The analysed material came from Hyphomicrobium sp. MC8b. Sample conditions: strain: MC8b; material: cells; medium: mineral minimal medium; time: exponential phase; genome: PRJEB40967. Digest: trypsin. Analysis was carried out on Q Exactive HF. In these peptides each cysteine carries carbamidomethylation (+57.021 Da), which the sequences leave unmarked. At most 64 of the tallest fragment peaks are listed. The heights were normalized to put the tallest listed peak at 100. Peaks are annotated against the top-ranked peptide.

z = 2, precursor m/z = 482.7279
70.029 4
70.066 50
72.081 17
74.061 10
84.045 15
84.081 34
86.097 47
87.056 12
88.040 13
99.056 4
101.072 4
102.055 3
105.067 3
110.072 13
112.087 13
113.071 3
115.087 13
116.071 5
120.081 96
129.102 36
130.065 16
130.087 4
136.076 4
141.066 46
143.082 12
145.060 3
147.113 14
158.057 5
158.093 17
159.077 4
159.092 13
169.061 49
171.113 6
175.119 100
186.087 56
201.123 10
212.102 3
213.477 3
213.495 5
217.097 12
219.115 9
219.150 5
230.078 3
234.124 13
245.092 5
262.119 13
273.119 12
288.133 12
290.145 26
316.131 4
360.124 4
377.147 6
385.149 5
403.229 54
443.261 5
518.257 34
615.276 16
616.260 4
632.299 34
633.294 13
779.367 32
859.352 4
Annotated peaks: 175.12 = y(1) | 290.15 = y(2) | 403.23 = y(3) | 518.26 = y(4) | 632.30 = y(5) | 779.37 = y(6) | 186.09 = b(2) | 273.12 = y(2)-NH3 | 615.28 = y(5)-NH3 | 169.06 = b(2)-NH3 | 316.13 = b(3)-NH3 | 158.09 = a(2) | 230.08 = int(ND) | 234.12 = int(NF-CO) | 262.12 = int(NF) | 377.15 = int(FND) | 86.10 = imm(L/I) | 87.06 = imm(N) | 88.04 = imm(D) | 112.09 = imm(R-NH3) | 120.08 = imm(F)
Rank 1: ANFNDIDR
ID confidence: 0.99
Calculated mass: 963.4410 Da; Bond coverage: 6 of 7; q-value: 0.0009; Neutral mass: 963.441 Da